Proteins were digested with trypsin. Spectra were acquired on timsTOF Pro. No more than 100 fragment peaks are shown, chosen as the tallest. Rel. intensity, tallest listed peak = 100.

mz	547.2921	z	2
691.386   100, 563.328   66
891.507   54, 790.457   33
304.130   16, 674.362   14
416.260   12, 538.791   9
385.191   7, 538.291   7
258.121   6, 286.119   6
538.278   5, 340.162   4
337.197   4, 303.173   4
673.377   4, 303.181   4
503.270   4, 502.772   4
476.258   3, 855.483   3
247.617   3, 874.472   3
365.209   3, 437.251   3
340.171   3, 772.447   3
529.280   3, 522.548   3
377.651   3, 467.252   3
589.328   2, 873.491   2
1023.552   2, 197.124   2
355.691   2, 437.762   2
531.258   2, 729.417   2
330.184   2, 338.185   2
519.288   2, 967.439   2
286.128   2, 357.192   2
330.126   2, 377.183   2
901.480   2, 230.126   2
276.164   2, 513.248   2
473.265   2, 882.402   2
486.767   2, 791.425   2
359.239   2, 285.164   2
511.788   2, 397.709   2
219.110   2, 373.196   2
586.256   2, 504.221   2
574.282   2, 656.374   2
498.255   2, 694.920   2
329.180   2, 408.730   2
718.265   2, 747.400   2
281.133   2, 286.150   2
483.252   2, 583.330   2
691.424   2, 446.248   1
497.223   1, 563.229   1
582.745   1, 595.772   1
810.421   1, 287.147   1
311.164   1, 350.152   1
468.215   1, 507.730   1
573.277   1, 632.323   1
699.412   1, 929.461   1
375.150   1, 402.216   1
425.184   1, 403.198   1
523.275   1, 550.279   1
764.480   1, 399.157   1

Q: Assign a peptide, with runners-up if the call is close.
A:
1) AMTVQFIQR, probability 0.99

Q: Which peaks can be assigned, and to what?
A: y2-H2O = 285.164 | b3-H2O = 286.119 | y2-NH3 = 286.150 | y2 = 303.181 | b3 = 304.130 | int TVQ = 329.180 | b4-H2O = 385.191 | b4 = 403.198 | y3 = 416.260 | y7-H2O++ = 437.251 | y7++ = 446.248 | y8-H2O++ = 502.772 | y8-NH3++ = 503.270 | b5-H2O = 513.248 | b5 = 531.258 | prec-H2O++ = 538.291 | prec-NH3++ = 538.791 | y4 = 563.328 | y5-NH3 = 674.362 | y5 = 691.386 | y6 = 790.457 | b7 = 791.425 | y7-H2O = 873.491 | y7-NH3 = 874.472 | y7 = 891.507

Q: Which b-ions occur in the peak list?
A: b3, b4, b5 and b7.

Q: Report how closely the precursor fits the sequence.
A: The m/z should be 547.2948 in theory, so the error is -4.9 ppm.

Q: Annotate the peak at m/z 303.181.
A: m/z 303.181 is labelled y2, which refers to the last 2 residues (QR), charge 1+.

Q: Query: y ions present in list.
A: y2, y3, y4, y5, y6 and y7.